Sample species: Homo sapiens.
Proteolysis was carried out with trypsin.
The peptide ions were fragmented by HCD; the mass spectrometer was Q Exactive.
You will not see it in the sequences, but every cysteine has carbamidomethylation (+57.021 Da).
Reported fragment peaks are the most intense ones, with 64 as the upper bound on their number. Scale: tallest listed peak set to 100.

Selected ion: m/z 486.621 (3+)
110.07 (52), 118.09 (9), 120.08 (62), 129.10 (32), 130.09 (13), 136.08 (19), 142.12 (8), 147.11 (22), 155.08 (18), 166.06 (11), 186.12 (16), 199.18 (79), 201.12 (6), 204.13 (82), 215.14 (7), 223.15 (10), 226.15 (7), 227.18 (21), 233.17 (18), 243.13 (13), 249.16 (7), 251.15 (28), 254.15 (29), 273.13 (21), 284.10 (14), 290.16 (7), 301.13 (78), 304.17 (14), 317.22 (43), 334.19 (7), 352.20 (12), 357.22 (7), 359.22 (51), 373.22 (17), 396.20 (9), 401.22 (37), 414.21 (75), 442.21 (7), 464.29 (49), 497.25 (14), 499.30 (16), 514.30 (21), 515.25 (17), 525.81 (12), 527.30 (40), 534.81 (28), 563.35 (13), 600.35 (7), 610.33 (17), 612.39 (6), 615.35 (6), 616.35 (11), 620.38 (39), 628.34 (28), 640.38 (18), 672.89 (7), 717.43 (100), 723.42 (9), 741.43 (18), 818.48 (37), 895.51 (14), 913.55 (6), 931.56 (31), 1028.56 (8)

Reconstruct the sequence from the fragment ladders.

The neutral mass of the precursor (m/z 486.621, 3+) is 1456.841 Da.

From the C-terminus, the y series, with water plus one proton (19.018) as its origin:
y1 147.11: +128.09 = K
y2 204.13: +57.02 = G
y3 317.22: +113.09 = L/I
y4 464.29: +147.07 = F
y5 563.35: +99.06 = V
y6 620.38: +57.03 = G
y7 717.43: +97.05 = P
y8 818.48: +101.05 = T
y9 931.56: +113.08 = L/I
Intact peptide (MH+) less the final y ion: 526.29 = unidentified residues

b ions in order from the N-terminus, measured from a proton (1.007):
b2 227.18: +226.17 = possibly L/I + L/I
b4 527.30: +300.12 = possibly H + Y, or N + W
b5 640.38: +113.08 = L/I
b6 741.43: +101.05 = T
b8 895.51: +154.08 = possibly G + P

So far the sequence reads <226.17><300.12>LTPGVFLGK, with masses in place of the unread parts. Each L may be isoleucine.

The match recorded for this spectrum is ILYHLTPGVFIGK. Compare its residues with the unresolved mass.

IL accounts for the 226.17 gap (calc. 226.168).
YH accounts for the 300.12 gap (calc. 300.122).
Whole peptide: calculated 1456.844 Da, measured 1456.841.

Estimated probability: 99%
Fragment matches: 147.11 [y1] | 204.13 [y2] | 317.22 [y3] | 464.29 [y4] | 563.35 [y5] | 620.38 [y6] | 717.43 [y7] | 359.22 [y7^2] | 818.48 [y8] | 931.56 [y9] | 534.81 [y10^2] | 616.35 [y11^2] | 672.89 [y12^2] | 227.18 [b2] | 527.30 [b4] | 640.38 [b5] | 741.43 [b6] | 895.51 [b8] | 129.10 [y1-H2O] | 130.09 [y1-NH3] | 186.12 [y2-H2O] | 913.55 [y9-H2O] | 525.81 [y10-H2O^2] | 723.42 [b6-H2O] | 199.18 [a2] | 499.30 [a4] | 155.08 [PG internal] | 215.14 [LT internal] | 223.15 [HL-CO internal] | 251.15 [HL internal] | 254.15 [PGV internal] | 273.13 [YH-CO internal] | 301.13 [YH internal] | 304.17 [GVF internal] | 334.19 [HLT-H2O internal] | 352.20 [HLT internal] | 401.22 [PGVF internal] | 414.21 [LYH internal] | 514.30 [PGVFI internal] | 110.07 [immonium H] | 120.08 [immonium F] | 136.08 [immonium Y]